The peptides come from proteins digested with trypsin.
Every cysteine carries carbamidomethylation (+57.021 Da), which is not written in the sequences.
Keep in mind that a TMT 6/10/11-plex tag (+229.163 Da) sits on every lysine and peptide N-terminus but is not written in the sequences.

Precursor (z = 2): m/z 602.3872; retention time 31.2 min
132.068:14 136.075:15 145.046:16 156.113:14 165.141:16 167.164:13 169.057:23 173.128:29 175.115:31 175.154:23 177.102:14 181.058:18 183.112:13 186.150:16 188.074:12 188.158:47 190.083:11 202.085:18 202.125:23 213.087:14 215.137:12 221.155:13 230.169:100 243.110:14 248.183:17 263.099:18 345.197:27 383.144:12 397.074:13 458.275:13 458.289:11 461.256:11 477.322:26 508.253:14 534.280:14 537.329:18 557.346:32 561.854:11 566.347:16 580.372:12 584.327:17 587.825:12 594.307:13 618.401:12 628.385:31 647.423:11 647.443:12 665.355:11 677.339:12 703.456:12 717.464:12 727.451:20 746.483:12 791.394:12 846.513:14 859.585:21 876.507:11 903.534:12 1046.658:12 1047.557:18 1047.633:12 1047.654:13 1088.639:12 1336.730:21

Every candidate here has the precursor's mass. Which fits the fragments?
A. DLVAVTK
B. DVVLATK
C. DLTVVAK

A. The b and y ions that match come to 9 for A, 4 for B and 4 for C.

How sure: 95%
Fragment annotation: 477.322 (y2), 647.423 (y4), 746.483 (y5), 859.585 (y6), 345.197 (b1), 458.275 (b2), 557.346 (b3), 628.385 (b4), 727.451 (b5), 230.169 (tag ion)